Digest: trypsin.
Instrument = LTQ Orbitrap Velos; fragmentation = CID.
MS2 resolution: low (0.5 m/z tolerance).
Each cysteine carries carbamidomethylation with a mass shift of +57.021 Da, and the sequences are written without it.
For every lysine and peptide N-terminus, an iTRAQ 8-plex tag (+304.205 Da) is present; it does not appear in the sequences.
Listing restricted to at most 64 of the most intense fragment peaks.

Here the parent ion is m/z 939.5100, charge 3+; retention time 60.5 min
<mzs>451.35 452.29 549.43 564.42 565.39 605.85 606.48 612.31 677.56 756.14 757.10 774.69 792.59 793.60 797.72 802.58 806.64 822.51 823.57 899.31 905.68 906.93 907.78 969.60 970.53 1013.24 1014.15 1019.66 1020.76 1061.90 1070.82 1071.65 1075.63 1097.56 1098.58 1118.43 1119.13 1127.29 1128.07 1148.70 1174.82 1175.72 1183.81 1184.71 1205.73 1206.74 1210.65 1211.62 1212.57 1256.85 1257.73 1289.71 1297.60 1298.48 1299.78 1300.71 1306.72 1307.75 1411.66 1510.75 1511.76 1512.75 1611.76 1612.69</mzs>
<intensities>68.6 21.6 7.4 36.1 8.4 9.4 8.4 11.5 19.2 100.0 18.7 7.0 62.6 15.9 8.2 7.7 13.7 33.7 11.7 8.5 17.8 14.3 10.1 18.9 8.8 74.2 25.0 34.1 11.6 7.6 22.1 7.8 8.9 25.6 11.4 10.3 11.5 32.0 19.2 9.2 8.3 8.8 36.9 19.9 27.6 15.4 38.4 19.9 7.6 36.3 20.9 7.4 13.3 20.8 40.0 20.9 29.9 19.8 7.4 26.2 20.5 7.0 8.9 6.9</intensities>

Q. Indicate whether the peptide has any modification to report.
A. Yes: oxidation on M1.

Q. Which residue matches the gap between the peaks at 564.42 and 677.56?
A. The residue matching the gap of 113.14 is leucine or isoleucine (L/I), residue mass 113.08.

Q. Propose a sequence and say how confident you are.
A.
* M(ox)CPIFQISNVTGENLDLLK	99%

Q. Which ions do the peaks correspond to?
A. 451.35 = y1, 564.42 = y2, 677.56 = y3, 792.59 = y4, 905.68 = y5, 1019.66 = y6, 1148.70 = y7, 1205.73 = y8, 1306.72 = y9, 612.31 = b2, 822.51 = b4, 969.60 = b5, 1097.56 = b6, 549.43 = b6(2+), 1210.65 = b7, 605.85 = b7(2+), 1297.60 = b8, 1411.66 = b9, 1510.75 = b10, 756.14 = b10(2+), 1611.76 = b11, 806.64 = b11(2+), 1013.24 = b15(2+), 1070.82 = b16(2+), 1127.29 = b17(2+), 1183.81 = b18(2+), 1289.71 = y9-NH3, 1174.82 = b18-H2O(2+) or y18-NH3(2+), 565.39 = y2+i, 793.60 = y4+i, 823.57 = b4+i, 970.53 = b5+i, 1020.76 = y6+i, 1098.58 = b6+i, 1206.74 = y8+i, 1211.62 = b7+i, 1307.75 = y9+i, 1511.76 = b10+i, 1612.69 = b11+i

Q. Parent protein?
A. GTP-binding protein 1 (Gtpbp1, D2XV59, Rattus norvegicus), residues 359 to 377.

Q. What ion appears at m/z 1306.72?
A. m/z 1306.72 represents y9, namely the last 9 residues (TGENLDLLK), charge 1+.